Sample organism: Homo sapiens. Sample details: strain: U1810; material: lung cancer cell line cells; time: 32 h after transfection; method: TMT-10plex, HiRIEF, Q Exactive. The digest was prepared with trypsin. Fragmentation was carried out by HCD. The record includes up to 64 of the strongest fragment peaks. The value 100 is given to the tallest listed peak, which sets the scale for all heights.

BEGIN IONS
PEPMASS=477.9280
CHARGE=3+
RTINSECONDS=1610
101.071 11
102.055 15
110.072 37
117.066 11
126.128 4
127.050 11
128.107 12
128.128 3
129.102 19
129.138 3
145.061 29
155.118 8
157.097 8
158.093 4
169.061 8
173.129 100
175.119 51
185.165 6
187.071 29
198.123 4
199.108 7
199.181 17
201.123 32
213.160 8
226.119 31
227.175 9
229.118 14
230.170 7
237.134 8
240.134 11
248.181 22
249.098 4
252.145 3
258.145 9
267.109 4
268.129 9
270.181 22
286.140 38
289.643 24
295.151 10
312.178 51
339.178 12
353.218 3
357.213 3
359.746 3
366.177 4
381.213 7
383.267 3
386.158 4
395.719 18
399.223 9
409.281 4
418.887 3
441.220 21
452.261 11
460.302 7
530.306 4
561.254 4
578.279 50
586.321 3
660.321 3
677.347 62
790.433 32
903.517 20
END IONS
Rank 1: (carb)-TVEGVLIVHEHR
Reliability: confident, 99%
Theoretical neutral mass: 1430.7630 Da | Precursor mass error: -0.6 ppm | Explained intensity: 75% | Protein match: Cleavage and polyadenylation specificity factor subunit 5 (NUDT21, O43809) | Location: 79-90 | Species: Homo sapiens | Residues whose order the peaks leave open: V2-E3, G4-V5
Marked peaks:
m/z 102.06: imm(E)
m/z 110.07: imm(H)
m/z 117.07: a1
m/z 129.10: internal GV-CO
m/z 145.06: b1
m/z 157.10: internal GV
m/z 158.09: y1-NH3
m/z 169.06: internal EG-H2O
m/z 175.12: y1
m/z 185.17: internal VL-CO
m/z 187.07: internal EG
m/z 199.18: internal LI-CO
m/z 201.12: internal VE-CO
m/z 213.16: internal VL
m/z 226.12: b2-H2O
m/z 227.18: internal LI
m/z 229.12: internal VE
m/z 237.13: internal VH
m/z 249.10: internal HE-H2O
m/z 267.11: internal HE
m/z 268.13: internal VEG-H2O
m/z 270.18: internal GVL
m/z 286.14: internal VEG
m/z 289.64: y4²⁺
m/z 295.15: y2-NH3
m/z 312.18: y2
m/z 339.18: y5²⁺
m/z 366.18: internal VHE
m/z 383.27: internal GVLI
m/z 395.72: y6²⁺
m/z 399.22: internal EGVL
m/z 441.22: y3
m/z 452.26: y7²⁺
m/z 530.31: y9²⁺
m/z 561.25: y4-NH3
m/z 578.28: y4
m/z 660.32: y5-NH3
m/z 677.35: y5
m/z 790.43: y6
m/z 903.52: y7